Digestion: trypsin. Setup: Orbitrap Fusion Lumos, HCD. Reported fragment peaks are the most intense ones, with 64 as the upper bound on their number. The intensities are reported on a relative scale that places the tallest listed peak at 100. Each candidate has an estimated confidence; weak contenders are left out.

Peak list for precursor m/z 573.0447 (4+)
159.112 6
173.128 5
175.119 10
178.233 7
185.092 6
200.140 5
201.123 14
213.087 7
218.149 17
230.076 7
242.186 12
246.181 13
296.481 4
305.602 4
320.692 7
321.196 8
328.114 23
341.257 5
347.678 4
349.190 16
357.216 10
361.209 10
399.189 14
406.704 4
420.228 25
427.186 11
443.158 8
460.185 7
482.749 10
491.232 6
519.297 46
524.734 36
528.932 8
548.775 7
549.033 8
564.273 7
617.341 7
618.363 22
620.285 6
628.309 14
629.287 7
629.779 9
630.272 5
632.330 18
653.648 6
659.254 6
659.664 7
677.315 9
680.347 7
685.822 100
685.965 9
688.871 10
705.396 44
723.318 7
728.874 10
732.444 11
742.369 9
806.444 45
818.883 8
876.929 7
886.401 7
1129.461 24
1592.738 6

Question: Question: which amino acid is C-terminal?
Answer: That is lysine (K).

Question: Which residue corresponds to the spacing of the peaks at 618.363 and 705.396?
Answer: The gap is 87.033, which matches serine (S), residue mass 87.032.

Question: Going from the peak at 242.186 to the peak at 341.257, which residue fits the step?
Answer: The gap equals 99.071 and corresponds to valine (V), which has a residue mass of 99.068.

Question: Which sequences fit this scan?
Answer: IKVENQHDYQDITSVVAMAK
P(correct): 99%

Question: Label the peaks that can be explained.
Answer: y(2) = 218.149, y(3) = 349.190, y(4) = 420.228, y(5) = 519.297, y(6) = 618.363, y(7) = 705.396, y(8) = 806.444, b(2) = 242.186, b(3) = 341.257, b(8)++ = 482.749, b(9)++ = 564.273, b(10)++ = 628.309, b(11)++ = 685.822, b(12)++ = 742.369, b(13)+++ = 528.932, y(2)-H2O = 200.140, y(2)-NH3 = 201.123, b(11)-NH3++ = 677.315, b(15)-H2O++ = 876.929, internal KVE = 357.216